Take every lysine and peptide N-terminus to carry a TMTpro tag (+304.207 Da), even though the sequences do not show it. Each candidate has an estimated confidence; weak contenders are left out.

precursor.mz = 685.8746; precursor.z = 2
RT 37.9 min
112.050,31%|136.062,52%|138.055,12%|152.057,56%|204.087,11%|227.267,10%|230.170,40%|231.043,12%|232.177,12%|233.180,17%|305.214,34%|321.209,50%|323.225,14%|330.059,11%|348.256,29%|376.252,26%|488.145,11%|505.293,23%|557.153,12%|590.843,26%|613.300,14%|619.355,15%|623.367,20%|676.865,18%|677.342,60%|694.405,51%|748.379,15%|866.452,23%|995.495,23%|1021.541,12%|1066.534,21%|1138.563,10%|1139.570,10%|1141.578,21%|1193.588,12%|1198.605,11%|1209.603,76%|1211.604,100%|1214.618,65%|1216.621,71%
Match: AEGDAKGD
Match probability: 99%
Modifications: only the fixed ones | Calculated monoisotopic mass: 1369.7335 Da | Matched intensity: 32% | Cleavages seen: 6 of 7 | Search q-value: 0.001 | Source protein: Non-histone chromosomal protein HMG-17 (HMGN2, P05204) | Protein positions: 6-13 | Termini: one end was not made by the enzyme | Order not fixed by the main ion series: G3-D4
What each peak is:
112.050,31% [n/a]|136.062,52% [n/a]|138.055,12% [n/a]|152.057,56% [n/a]|204.087,11% [n/a]|227.267,10% [n/a]|230.170,40% [n/a]|231.043,12% [n/a]|232.177,12% [n/a]|233.180,17% [n/a]|305.214,34% [cleaved tag]|321.209,50% [n/a]|323.225,14% [n/a]|330.059,11% [n/a]|348.256,29% [a1]|376.252,26% [b1]|488.145,11% [n/a]|505.293,23% [b2]|557.153,12% [n/a]|590.843,26% [b6(2+)]|613.300,14% [n/a]|619.355,15% [b7(2+)]|623.367,20% [y3]|676.865,18% [parent-H2O(2+)]|677.342,60% [b4]|694.405,51% [y4]|748.379,15% [b5]|866.452,23% [y6]|995.495,23% [y7]|1021.541,12% [n/a]|1066.534,21% [n/a]|1138.563,10% [n/a]|1139.570,10% [n/a]|1141.578,21% [n/a]|1193.588,12% [n/a]|1198.605,11% [n/a]|1209.603,76% [n/a]|1211.604,100% [n/a]|1214.618,65% [n/a]|1216.621,71% [n/a]

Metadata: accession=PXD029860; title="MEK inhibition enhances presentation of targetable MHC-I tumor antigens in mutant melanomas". Origin (species): Homo sapiens. Recorded for this sample: strain: SK-MEL-2; material: melanoma cells. Digest: trypsin. Data were collected with HCD fragmentation on Orbitrap Exploris 480.